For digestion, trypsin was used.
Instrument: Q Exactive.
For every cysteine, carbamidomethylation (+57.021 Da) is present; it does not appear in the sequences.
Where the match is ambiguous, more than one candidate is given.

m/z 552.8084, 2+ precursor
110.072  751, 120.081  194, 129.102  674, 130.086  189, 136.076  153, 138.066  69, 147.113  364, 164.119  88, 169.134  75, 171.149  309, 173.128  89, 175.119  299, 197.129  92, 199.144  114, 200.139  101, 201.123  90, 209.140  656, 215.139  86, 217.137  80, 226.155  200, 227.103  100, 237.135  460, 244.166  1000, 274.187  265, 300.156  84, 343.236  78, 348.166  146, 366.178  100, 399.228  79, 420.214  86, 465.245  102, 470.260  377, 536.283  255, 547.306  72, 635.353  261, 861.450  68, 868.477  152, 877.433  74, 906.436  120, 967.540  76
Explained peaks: -
First choice: no reliable match
Neutral mass: 1103.602 Da